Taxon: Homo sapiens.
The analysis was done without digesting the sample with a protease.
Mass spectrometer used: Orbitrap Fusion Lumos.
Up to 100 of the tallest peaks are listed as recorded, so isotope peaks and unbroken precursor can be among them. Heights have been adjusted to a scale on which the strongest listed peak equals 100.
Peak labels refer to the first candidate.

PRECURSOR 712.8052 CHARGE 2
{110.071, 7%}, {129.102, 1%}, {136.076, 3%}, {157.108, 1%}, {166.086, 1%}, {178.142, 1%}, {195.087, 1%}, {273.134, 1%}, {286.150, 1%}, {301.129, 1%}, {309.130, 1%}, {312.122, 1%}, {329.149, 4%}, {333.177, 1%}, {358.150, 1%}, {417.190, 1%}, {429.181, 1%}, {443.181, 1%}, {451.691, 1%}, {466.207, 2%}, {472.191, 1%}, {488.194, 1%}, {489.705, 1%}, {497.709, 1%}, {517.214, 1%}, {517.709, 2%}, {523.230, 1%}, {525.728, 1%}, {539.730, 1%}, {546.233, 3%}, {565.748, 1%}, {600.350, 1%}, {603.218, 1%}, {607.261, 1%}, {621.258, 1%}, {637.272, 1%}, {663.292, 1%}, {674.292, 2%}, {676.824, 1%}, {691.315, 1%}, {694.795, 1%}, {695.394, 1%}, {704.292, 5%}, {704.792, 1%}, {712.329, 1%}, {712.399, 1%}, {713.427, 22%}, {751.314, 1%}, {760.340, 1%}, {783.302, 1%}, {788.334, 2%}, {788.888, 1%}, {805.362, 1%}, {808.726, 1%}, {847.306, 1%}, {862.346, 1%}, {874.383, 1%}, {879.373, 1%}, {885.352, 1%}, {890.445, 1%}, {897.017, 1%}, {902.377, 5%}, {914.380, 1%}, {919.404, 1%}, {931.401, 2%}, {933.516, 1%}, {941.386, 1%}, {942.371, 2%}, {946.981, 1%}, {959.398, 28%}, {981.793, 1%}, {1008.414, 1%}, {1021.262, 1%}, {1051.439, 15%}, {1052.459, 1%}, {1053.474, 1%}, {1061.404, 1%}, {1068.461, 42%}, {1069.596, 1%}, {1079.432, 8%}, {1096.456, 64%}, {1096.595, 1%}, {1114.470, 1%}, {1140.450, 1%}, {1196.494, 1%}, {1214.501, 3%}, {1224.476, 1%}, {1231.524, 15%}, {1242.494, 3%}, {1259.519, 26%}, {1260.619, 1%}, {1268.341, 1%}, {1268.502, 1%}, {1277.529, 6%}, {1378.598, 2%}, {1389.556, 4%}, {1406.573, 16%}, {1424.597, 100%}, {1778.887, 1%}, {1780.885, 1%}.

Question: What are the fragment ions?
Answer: 1424.597: prec; 1096.456: b9; 1068.461: a9; 959.398: b8; 1259.519: b10; 1231.524: a10; 1079.432: b9-NH3; 110.071: imm H; 704.292: prec-NH3++; 902.377: b7; 329.149: y2; 1242.494: b10-NH3; 136.076: imm Y; 546.233: b4; 466.207: y3; 942.371: b8-NH3; 788.334: b6; 674.292: b5; 931.401: a8; 704.792: prec-NH3++ isotope; 523.230: y4; 301.129: internal HY; 751.314: y6; 874.383: a7; 637.272: y5; 941.386: b8-H2O; 451.691: b7++; 195.087: internal GH; 417.190: b3; 273.134: internal HY-CO; 539.730: b9-H2O++; 621.258: b10-H2O++; 358.150: internal GHY; 879.373: y7; 862.346: y7-NH3; 286.150: b2; 1008.414: y8; 1268.502: y10; 885.352: b7-NH3; 760.340: a6; 472.191: internal NGHY; 166.086: y1; 309.130: internal NGH; 443.181: b7-NH3++

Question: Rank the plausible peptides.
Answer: REMEQNNGHYF (prob. 0.99)

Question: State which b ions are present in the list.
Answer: b2, b3, b4, b5, b6, b7, b8, b9 and b10.